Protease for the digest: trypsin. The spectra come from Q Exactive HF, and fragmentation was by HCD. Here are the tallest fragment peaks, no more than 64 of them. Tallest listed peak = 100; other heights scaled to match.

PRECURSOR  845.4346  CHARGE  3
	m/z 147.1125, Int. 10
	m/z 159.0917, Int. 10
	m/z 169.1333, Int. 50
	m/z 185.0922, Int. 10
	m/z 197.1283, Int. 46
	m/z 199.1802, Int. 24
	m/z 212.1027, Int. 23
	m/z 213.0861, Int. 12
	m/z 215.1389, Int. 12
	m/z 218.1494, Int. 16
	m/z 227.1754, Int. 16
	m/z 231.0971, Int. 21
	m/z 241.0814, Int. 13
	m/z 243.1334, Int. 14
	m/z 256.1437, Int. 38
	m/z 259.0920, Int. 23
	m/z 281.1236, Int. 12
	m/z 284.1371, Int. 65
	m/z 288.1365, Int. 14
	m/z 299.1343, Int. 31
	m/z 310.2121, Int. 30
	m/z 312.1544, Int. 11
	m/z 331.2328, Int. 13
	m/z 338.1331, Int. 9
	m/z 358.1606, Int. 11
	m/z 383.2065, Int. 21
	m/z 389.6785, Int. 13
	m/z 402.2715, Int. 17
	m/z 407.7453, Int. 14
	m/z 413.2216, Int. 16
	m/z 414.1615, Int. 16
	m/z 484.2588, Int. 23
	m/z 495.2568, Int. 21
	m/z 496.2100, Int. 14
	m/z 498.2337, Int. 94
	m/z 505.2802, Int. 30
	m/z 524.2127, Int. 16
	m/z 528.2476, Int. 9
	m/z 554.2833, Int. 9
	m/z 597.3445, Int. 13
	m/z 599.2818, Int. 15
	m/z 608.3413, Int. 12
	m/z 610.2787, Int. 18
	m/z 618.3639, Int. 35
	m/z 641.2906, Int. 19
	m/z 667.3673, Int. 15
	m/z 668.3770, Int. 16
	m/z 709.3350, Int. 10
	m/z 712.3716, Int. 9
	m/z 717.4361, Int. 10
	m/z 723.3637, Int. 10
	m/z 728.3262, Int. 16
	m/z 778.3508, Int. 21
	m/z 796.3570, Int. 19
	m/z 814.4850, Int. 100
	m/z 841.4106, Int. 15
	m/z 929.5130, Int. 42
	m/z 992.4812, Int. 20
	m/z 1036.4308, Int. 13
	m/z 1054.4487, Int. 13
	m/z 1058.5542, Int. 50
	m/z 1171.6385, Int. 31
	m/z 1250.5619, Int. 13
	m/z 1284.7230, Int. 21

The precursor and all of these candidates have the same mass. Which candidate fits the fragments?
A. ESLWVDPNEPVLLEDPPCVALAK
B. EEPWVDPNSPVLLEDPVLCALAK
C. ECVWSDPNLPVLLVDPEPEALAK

EEPWVDPNSPVLLEDPVLCALAK, choice B.

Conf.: 99%
Peaks accounted for:
147.1125	y1
218.1494	y2
331.2328	y3
402.2715	y4
505.2802	y5
618.3639	y6
717.4361	y7
814.4850	y8
407.7453	y8(2+)
929.5130	y9
1058.5542	y10
1171.6385	y11
1284.7230	y12
259.0920	b2
641.2906	b5
1054.4487	b9
1250.5619	b11
241.0814	b2-H2O
338.1331	b3-H2O
524.2127	b4-H2O
1036.4308	b9-H2O
231.0971	a2
281.1236	internal PNS-H2O
288.1365	internal LCA
299.1343	internal PNS
310.2121	internal PVL
312.1544	internal VDP
358.1606	internal LED
383.2065	internal PWV
413.2216	internal PVLC
414.1615	internal DPNS
484.2588	internal PVLCA
495.2568	internal PNSPV
498.2337	internal PWVD
597.3445	internal PVLCAL
608.3413	internal PNSPVL
667.3673	internal PVLLED
709.3350	internal PWVDPN
159.0917	W immonium